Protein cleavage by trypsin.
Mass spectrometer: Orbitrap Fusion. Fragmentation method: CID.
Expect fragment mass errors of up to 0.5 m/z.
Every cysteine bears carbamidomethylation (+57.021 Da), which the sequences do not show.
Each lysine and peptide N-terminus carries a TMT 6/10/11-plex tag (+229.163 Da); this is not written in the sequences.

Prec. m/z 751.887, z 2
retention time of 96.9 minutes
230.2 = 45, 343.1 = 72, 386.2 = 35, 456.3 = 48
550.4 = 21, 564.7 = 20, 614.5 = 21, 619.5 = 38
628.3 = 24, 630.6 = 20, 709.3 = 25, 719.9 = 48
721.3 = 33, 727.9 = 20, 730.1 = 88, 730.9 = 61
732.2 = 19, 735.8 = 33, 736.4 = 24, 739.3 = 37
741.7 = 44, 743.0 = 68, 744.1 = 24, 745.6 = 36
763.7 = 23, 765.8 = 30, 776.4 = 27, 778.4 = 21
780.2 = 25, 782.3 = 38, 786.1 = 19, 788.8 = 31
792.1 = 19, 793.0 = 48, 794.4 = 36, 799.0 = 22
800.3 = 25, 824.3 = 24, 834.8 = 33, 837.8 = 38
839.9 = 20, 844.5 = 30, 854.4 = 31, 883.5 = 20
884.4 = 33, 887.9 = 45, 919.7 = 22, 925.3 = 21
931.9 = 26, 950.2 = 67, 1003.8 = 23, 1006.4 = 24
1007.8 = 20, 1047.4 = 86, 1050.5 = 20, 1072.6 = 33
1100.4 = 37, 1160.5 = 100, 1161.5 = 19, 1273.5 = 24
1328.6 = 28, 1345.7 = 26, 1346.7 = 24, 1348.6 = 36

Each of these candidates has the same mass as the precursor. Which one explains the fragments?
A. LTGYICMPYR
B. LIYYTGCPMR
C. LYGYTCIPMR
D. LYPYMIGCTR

B, namely LIYYTGCPMR. For the b and y ions, the match counts are 3 for A, 11 for B, 4 for C and 3 for D.

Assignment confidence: secure
Peak labels: b1 (343.1) | b2 (456.3) | b3 (619.5) | y6 (721.3) | p-H2O++ (743.0) | b4 (782.3) | b5 (883.5) | y7 (884.4) | y8 (1047.4) | b7 (1100.4) | y9 (1160.5) | y9 isotope (1161.5) | b9 (1328.6)